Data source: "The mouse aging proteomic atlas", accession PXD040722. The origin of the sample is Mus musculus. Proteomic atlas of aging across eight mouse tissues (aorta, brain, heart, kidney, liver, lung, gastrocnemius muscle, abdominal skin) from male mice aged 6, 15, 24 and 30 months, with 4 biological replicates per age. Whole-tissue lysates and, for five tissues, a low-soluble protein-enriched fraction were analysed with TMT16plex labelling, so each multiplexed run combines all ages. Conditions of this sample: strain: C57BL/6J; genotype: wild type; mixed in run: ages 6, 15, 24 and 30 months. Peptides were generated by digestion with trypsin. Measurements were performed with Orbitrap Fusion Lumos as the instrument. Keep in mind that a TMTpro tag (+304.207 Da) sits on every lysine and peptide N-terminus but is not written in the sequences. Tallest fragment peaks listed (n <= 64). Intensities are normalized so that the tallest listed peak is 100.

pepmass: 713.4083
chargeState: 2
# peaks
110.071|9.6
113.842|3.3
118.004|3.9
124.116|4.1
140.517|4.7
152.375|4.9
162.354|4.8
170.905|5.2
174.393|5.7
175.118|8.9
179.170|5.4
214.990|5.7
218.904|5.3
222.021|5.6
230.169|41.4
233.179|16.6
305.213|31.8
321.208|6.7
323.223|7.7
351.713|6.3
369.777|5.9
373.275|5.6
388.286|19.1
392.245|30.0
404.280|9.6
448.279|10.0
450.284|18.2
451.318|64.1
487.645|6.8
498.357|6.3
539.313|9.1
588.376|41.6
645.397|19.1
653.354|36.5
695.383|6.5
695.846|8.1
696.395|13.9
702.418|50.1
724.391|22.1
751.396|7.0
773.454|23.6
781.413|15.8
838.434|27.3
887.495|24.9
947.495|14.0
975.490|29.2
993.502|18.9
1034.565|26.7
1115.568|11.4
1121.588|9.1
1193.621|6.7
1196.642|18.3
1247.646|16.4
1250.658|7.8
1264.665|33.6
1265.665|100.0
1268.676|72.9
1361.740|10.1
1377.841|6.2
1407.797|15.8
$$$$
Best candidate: SFNAGGHK
Est. probability: 99%
Modified residues: only the fixed ones
Elemental formula: C51[13C]14H102N14[15N]4O17
Error: -0.1 ppm
Matched intensity: 46%
Cleavages seen: 7 of 7
Protein: Non-selective voltage-gated ion channel VDAC2 (Vdac2, Q60930)
Residues: 279-286
Organism: Mus musculus
Measured neutral mass: 1424.802 Da
Order taken from the database: none
Labelled peaks:
- H immonium, 110.071
- tag ion, 305.213
- y4++, 351.713
- b1, 392.245
- y1, 451.318
- b2, 539.313
- y2, 588.376
- y3, 645.397
- b3, 653.354
- a4, 696.395
- y4, 702.418
- b4, 724.391
- y5, 773.454
- b5, 781.413
- b6, 838.434
- y6, 887.495
- a7, 947.495
- b7, 975.490
- y7, 1034.565